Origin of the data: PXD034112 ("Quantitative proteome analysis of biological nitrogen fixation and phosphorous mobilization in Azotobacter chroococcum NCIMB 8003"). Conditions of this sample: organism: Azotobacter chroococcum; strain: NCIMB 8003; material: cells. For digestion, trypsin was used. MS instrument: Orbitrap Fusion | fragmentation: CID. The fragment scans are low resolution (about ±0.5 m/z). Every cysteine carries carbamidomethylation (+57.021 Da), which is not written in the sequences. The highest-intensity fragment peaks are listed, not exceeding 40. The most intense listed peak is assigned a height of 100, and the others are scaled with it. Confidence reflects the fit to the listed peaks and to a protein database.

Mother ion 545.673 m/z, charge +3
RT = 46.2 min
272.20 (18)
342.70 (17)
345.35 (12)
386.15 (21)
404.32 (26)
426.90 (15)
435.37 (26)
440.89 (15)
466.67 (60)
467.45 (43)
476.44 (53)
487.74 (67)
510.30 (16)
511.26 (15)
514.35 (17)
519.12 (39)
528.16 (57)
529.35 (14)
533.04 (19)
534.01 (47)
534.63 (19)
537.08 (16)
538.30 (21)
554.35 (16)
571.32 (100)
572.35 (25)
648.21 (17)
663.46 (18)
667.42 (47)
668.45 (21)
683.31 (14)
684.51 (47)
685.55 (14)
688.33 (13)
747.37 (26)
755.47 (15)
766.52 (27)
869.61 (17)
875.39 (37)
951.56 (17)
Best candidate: GRLNLLVNALGKNPR (confident, 99%)
Mods: none; Molecular formula: C71H127N25O19; Calculated monoisotopic mass: 1633.9740 Da; Cleavages seen: 10 of 14; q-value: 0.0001; Residues whose order the peaks leave open: G1-L5
Fragment matches: y5 (571.32); b14(3+) (487.74); b9(2+) (476.44); b6 (667.42); y6 (684.51); b7 (766.52); y8(2+) (435.37); y5 iso1 (572.35); y3 (386.15); b6 iso1 (668.45); b10(2+) (533.04); y2 (272.20); b9 (951.56); y8 (869.61); y4 (514.35); y6(2+) (342.70); b5 (554.35); y7 (755.47); b8(2+) (440.89); y6 iso1 (685.55)